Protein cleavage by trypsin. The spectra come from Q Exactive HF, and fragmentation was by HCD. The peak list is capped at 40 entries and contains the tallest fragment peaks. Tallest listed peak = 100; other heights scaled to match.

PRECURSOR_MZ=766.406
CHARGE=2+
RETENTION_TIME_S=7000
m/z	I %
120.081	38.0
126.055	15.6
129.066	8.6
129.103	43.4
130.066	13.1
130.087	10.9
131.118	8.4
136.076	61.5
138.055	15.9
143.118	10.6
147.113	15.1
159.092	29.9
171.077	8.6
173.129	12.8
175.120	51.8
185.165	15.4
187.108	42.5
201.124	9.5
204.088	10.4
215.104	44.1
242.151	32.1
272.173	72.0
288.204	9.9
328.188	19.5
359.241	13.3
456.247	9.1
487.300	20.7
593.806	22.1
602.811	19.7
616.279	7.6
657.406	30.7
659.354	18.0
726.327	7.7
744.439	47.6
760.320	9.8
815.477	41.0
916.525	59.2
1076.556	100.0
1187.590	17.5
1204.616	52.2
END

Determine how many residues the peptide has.
14 amino acid residues.

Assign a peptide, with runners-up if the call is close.
DVIQC[Carbamidomethyl]TASGIQAIR, 99%

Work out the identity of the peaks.
1076.56 [y10]; 916.53 [y9]; 1204.62 [y11]; 175.12 [y1]; 744.44 [y7]; 215.10 [b2]; 187.11 [a2]; 815.48 [y8]; 242.15 [int. IQ]; 657.41 [y6]; 593.81 [y11-H2O^2+]; 487.30 [y4]; 602.81 [y11^2+]; 328.19 [b3]; 659.35 [y12^2+]; 1187.59 [y11-NH3]; 359.24 [y3]; 288.20 [y2]; 456.25 [b4]; 616.28 [b5]

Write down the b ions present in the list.
b2, b3, b4 and b5.

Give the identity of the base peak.
That peak, m/z 1076.556, is y10: the last 10 residues (CTASGIQAIR), charge 1+.

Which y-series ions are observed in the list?
y1, y2, y3, y4, y6, y7, y8, y9, y10, y11 and y12.